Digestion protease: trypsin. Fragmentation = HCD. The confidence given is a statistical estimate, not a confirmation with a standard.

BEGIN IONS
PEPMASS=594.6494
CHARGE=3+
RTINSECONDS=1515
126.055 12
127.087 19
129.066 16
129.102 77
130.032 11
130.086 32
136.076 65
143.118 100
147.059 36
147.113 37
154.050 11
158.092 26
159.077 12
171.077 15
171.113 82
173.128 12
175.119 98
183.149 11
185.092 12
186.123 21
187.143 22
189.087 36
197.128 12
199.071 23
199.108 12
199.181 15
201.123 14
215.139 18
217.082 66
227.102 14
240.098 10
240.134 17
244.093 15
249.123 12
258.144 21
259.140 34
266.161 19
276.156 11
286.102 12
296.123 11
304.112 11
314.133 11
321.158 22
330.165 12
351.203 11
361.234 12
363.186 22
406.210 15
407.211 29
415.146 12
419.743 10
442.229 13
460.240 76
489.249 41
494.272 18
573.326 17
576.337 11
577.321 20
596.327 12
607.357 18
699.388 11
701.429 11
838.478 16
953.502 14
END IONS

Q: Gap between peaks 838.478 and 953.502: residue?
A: The gap comes to 115.024. The residue that fits is aspartate (D), residue mass 115.027.

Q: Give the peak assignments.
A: 147.113: y1 +K, 276.156: y2 +E, 363.186: y3 +S, 460.240: y4 +P, 573.326: y5 +L, 701.429: y6 +K, 838.478: y7 +H, 419.743: y7^2, 953.502: y8 +D, 171.113: b2 +VA, 258.144: b3 +S, 129.102: y1-18, 130.086: y1-17, 442.229: y4-18, 240.134: b3-18, 143.118: a2, 286.102: internal SES-18, 296.123: internal PSE-18, 304.112: internal SES, 314.133: internal PSE, 330.165: internal SEL, 494.272: internal LDHK

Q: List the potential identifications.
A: VASESELLDHKLPSEK [high]